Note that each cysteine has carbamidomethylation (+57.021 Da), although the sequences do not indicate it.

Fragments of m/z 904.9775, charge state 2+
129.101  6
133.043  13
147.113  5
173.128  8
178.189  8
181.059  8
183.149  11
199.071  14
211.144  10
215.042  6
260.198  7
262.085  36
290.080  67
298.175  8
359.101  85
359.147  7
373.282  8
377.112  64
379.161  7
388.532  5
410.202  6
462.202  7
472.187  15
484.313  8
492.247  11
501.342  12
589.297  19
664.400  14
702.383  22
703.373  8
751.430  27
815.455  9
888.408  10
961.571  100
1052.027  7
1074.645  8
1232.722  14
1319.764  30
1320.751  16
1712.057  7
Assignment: CESISGTLPISYQLLK (near certain, 99%)
Elemental formula: C80H133N19O26S
Error: +0.8 ppm
Share of listed intensity explained: 83%
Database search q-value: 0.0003
Precursor neutral mass: 1807.940 Da
Labelled peaks:
| m/z | ion |
|---|---|
| 129.101 | y1-H2O |
| 133.043 | a1 |
| 147.113 | y1 |
| 183.149 | LP-CO internal |
| 211.144 | LP internal |
| 260.198 | y2 |
| 262.085 | a2 |
| 290.080 | b2 |
| 298.175 | PIS internal |
| 359.101 | b3-H2O |
| 373.282 | y3 |
| 377.112 | b3 |
| 379.161 | SYQ internal |
| 472.187 | b4-H2O |
| 484.313 | y4-NH3 |
| 492.247 | ISYQ internal |
| 501.342 | y4 |
| 589.297 | PISYQ internal |
| 664.400 | y5 |
| 702.383 | PISYQL internal |
| 751.430 | y6 |
| 961.571 | y8 |
| 1074.645 | y9 |
| 1232.722 | y11 |
| 1319.764 | y12 |

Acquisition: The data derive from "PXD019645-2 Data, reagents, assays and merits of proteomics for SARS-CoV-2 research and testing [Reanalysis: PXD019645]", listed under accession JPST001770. Proteins were digested with trypsin. The mass spectrometer was Orbitrap Fusion Lumos.